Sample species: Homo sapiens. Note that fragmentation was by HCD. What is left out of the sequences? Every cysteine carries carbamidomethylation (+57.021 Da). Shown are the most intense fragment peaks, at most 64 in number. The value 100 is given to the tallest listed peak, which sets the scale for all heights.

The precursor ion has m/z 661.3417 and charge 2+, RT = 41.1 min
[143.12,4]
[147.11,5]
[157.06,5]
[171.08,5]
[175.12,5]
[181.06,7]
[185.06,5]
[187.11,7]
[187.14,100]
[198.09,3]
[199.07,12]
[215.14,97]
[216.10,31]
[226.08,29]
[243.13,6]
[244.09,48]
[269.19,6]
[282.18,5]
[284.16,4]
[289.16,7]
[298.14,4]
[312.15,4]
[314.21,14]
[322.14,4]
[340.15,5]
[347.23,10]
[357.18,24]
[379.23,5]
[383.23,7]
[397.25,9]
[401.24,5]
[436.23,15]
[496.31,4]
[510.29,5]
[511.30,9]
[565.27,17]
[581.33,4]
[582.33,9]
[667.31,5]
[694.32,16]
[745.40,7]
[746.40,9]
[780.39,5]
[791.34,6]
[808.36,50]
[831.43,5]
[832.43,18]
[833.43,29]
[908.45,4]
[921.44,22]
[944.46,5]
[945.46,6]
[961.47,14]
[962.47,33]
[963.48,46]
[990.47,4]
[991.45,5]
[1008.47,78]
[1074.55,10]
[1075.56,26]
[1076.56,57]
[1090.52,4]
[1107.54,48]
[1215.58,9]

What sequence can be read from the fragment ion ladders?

The neutral mass calculated from the precursor m/z 661.3417 and charge 2+ is 1320.669 Da.

For the y series, read from the C-terminus and start from water plus a proton (19.018):
y1 175.12: +156.10 = R
y2 289.16: +114.04 = N
y3 436.23: +147.07 = F
y4 565.27: +129.04 = E
y5 694.32: +129.05 = E
y6 808.36: +114.04 = N
y7 921.44: +113.08 = L/I
y8 1008.47: +87.03 = S
y9 1107.54: +99.07 = V
The gap from the last y ion to the whole peptide (MH+) is 214.14, which corresponds to a gap that may be L/I + T (this step gives no order)

The b ions, taken from the N-terminus, build up from a proton (1.007):
b2 215.14: +214.13 = a gap that may be L/I + T (this step gives no order)
b3 314.21: +99.07 = V
b4 401.24: +87.03 = S

These singly charged ions give only part of the sequence: [214.13 Da]VSLNEEFNR. Mass does not tell L from I, so L stands for either.

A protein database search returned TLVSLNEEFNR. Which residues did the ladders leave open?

TL accounts for the 214.13 gap (calc. 214.132).
Total: 1320.667 Da calculated, 1320.669 Da from the precursor.

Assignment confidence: 0.99
Annotated peaks: y1 (175.12); int. VS (187.11); a2 (187.14); b2 (215.14); int. NE-CO (216.10); int. NE-H2O (226.08); int. NE (244.09); y2 (289.16); b3 (314.21); int. LNE (357.18); b4-H2O (383.23); b4 (401.24); y3 (436.23); b5-H2O (496.31); y4 (565.27); y5 (694.32); y6-NH3 (791.34); y6 (808.36); y7 (921.44); y8-H2O (990.47); y8-NH3 (991.45); y8 (1008.47); y9-NH3 (1090.52); y9 (1107.54)